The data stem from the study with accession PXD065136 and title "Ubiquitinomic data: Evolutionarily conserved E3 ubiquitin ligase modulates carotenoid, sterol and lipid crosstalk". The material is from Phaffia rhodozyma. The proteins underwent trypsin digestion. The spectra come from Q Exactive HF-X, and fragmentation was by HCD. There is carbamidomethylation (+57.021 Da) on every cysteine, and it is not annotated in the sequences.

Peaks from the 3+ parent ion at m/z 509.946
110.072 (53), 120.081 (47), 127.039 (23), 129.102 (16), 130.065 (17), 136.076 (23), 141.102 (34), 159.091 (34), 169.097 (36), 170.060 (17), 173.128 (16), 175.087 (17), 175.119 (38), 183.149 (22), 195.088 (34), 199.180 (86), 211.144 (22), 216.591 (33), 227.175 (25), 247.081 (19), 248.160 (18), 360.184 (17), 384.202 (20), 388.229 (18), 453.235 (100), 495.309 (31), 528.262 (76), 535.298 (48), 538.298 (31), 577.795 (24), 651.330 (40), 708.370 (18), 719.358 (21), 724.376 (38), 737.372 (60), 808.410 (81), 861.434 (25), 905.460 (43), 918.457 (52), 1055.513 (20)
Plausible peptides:
#1 LLFVHGHWSYIR (0.99)
Modifications: none
Chemical formula: C75H106N20O15
Cleavages seen: 8 of 11
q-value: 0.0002
Taxon: Phaffia rhodozyma
Observed mass: 1526.816 Da
Stretches of unproven order: S9-I11
Marked peaks: 175.119 = y1 | 538.298 = y4 | 724.376 = y5 | 861.434 = y6 | 918.457 = y7 | 1055.513 = y8 | 528.262 = y8^2 | 577.795 = y9^2 | 651.330 = y10^2 | 227.175 = b2 | 199.180 = a2 | 195.088 = int HG | 384.202 = int FVH | 110.072 = imm H | 120.081 = imm F | 136.076 = imm Y | 159.091 = imm W